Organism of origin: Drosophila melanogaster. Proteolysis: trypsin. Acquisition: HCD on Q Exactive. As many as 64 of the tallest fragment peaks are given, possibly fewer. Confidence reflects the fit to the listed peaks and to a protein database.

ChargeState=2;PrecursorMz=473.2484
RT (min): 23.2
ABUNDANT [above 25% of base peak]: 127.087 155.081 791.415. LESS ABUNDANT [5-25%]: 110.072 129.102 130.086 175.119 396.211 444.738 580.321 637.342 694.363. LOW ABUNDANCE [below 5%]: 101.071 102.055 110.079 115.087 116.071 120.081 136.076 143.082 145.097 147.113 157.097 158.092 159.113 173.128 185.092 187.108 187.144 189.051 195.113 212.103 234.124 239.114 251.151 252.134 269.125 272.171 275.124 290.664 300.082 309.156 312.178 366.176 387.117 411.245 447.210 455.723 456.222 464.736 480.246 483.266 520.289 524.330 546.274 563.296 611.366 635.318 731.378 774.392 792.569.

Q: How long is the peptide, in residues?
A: Peptide length = 11 residues.

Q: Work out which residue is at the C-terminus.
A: Arginine, R.

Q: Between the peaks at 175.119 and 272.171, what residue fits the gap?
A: Observed 97.052, residue mass 97.053, matched to proline (P).

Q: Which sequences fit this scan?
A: GPPGGPPGGPR
Chance of being right: 0.99

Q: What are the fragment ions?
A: 175.119 y1 | 272.171 y2 | 483.266 y5 | 580.321 y6 | 290.664 y6++ | 637.342 y7 | 694.363 y8 | 791.415 y9 | 396.211 y9++ | 444.738 y10++ | 155.081 b2 | 252.134 b3 | 309.156 b4 | 366.176 b5 | 158.092 y1-NH3 | 563.296 y6-NH3 | 774.392 y9-NH3 | 234.124 b3-H2O | 127.087 a2 | 464.736 parent-NH3++ | 195.113 PP internal | 212.103 PGG internal

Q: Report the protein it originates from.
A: Y-box protein (yps, O46173), residues 205 to 215.